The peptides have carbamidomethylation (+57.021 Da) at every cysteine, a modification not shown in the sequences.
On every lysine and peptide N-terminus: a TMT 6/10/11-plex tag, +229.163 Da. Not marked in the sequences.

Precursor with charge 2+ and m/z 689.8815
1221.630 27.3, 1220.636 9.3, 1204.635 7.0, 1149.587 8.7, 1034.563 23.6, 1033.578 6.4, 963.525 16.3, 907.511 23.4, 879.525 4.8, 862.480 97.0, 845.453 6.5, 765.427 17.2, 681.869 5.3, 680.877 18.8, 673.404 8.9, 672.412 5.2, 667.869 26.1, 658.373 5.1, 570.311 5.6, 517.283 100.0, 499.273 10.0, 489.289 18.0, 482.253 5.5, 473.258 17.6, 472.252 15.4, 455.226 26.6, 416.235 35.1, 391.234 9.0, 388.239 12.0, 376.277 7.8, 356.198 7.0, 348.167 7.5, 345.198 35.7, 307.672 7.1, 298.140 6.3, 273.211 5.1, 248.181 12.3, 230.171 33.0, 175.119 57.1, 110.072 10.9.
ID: DATPPPVPAER (confidence 99%)
Elemental formula: C58[13C]4H100N15[15N]O19
Theoretical neutral mass: 1377.7455 Da
Mass error: +2.1 ppm
Explained intensity: 77%
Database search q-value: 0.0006
Taxon: Rattus norvegicus
Observed mass: 1377.748 Da
Identified fragments:
  175.119 y1
  230.171 tag ion
  298.140 PAE internal
  345.198 b1
  388.239 a2
  391.234 PPPV internal
  416.235 b2
  455.226 y4-NH3
  472.252 y4
  473.258 y9-H2O++
  489.289 a3
  499.273 b3-H2O
  517.283 b3
  680.877 p-H2O++
  765.427 y7
  845.453 y8-NH3
  862.480 y8
  907.511 b7
  963.525 y9
  1034.563 y10
  1204.635 b10

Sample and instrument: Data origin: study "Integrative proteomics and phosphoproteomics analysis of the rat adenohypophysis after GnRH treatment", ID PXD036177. Sampled organism(s): Rattus norvegicus. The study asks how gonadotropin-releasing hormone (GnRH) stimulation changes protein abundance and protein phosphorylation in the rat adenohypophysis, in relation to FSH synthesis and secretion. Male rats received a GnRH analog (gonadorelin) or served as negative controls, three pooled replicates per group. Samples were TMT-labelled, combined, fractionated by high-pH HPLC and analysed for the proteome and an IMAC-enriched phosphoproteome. Conditions of this sample: material: adenohypophysis; multiplexed conditions: negative control and GnRH (gonadorelin) treated. Proteolysis was carried out with trypsin. These are HCD spectra acquired on Q Exactive HF.